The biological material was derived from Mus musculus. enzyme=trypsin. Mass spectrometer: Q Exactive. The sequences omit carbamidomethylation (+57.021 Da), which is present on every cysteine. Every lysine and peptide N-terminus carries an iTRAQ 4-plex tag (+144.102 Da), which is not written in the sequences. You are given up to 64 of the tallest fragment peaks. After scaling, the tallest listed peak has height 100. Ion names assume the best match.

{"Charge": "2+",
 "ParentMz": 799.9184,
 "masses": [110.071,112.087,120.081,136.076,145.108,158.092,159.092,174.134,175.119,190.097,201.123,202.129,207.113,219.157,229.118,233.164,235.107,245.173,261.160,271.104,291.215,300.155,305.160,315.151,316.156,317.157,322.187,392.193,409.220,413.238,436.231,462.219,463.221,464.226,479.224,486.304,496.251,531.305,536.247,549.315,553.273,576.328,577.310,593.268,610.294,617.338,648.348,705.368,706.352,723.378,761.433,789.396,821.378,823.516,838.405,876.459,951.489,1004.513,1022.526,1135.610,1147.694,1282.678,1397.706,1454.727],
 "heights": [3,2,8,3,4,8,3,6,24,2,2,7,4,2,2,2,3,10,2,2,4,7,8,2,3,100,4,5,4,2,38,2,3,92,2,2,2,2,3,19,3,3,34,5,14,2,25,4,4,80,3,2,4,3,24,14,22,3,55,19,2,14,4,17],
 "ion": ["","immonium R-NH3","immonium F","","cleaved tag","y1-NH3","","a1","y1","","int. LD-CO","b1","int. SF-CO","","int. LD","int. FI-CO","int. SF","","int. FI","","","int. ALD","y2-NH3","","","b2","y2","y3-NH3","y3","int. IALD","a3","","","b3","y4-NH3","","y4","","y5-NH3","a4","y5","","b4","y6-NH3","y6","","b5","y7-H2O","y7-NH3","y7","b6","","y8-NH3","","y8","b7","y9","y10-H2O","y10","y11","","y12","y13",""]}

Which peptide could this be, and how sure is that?
GDFIALDLGGSSFR
Confidence in the match: firm

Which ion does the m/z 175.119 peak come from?
The peak at m/z 175.119 comes from y1, that is, the last residue (R), charge 1+.

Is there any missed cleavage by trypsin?
The peptide contains none.